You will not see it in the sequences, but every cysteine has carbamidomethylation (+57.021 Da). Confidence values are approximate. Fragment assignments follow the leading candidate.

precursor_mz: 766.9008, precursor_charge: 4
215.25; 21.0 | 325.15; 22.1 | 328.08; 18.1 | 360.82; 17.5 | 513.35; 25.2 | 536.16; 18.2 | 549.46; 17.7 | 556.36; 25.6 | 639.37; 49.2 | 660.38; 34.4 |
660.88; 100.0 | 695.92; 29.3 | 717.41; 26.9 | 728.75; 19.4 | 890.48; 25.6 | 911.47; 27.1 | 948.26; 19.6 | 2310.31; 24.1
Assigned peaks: 660.88 (y11^2+) | 911.47 (y15^2+) | 717.41 (y12^2+) | 556.36 (y4)
Potential peptides:
1. DGNASGTTLLEALDCILPPTRPTDK(carb)PLR, unlikely

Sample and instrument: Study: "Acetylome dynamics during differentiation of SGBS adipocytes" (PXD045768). Species: Homo sapiens. Sample details: strain: SGBS; material: differentiating adipocytes (cells); treatment: adipogenic differentiation; extract: acetyl-lysine immunoaffinity enriched peptides. Peptides were produced with trypsin as the protease. Instrument: Q Exactive HF.